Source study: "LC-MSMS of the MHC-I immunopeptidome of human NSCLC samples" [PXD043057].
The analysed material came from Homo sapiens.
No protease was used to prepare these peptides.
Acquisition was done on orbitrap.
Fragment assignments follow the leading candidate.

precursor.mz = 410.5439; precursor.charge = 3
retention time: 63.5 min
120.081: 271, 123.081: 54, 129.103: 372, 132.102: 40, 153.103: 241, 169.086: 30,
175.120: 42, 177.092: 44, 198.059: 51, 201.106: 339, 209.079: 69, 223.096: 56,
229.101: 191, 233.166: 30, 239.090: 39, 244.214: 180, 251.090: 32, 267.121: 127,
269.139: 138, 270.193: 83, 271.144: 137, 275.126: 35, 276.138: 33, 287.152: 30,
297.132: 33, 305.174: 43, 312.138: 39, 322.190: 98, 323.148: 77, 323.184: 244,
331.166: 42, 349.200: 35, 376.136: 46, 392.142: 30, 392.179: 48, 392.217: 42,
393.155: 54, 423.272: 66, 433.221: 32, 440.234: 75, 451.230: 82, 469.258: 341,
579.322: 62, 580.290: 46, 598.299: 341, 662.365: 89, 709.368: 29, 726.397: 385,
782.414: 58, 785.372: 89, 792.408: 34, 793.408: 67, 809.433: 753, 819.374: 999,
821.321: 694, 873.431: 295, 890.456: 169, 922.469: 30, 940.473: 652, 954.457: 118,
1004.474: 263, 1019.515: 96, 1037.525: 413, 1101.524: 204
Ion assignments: 322.190: y2 +RF; 469.258: y3 +F; 598.299: y4 +E; 726.397: y5 +K; 873.431: y6 +M(ox); 1004.474: y7 +M; 1101.524: y8 +P; 580.290: y4-H2O; 709.368: y5-NH3; 809.433: y6-CH4SO; 940.473: y7-CH4SO; 1037.525: y8-CH4SO; 440.234: b4-CH4SO; 376.136: int(PMM(ox)); 433.221: int(EFR); 120.081: imm F
Rank 1: KPMM(ox)KEFRF (prob. 95%)
Elemental formula: C56H88N14O13S2
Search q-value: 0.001
Observed mass: 1228.610 Da
Stretches of unproven order: R8-F9